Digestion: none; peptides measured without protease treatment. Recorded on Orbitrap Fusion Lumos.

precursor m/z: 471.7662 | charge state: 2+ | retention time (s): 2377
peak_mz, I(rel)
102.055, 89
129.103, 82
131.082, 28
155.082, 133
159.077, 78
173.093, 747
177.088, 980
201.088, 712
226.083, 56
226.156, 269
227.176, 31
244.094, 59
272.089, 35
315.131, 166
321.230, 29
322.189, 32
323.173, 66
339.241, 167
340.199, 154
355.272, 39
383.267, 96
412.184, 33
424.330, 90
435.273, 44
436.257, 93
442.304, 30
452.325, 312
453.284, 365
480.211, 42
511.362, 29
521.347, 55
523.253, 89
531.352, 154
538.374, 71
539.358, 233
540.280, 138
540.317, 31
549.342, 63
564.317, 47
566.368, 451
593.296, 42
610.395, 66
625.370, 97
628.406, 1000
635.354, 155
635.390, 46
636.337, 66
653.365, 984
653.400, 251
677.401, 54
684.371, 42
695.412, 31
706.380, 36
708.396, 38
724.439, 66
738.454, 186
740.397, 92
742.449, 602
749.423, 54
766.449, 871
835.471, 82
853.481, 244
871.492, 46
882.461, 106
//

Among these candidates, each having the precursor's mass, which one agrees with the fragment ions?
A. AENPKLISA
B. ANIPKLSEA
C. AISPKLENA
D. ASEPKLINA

AENPKLISA, candidate A.

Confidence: 0.99
Peaks accounted for: 177.088 [y2] | 531.352 [y5] | 628.406 [y6] | 742.449 [y7] | 871.492 [y8] | 201.088 [b2] | 315.131 [b3] | 412.184 [b4] | 540.280 [b5] | 653.365 [b6] | 766.449 [b7] | 853.481 [b8] | 159.077 [y2-H2O] | 610.395 [y6-H2O] | 724.439 [y7-H2O] | 523.253 [b5-NH3] | 635.354 [b6-H2O] | 636.337 [b6-NH3] | 749.423 [b7-NH3] | 835.471 [b8-H2O] | 173.093 [a2] | 625.370 [a6] | 738.454 [a7] | 226.083 [int. EN-H2O] | 226.156 [int. PK] | 227.176 [int. LI] | 244.094 [int. EN] | 339.241 [int. PKL] | 340.199 [int. NPK] | 355.272 [int. KLI] | 442.304 [int. KLIS] | 452.325 [int. PKLI] | 453.284 [int. NPKL] | 539.358 [int. PKLIS] | 102.055 [E immonium]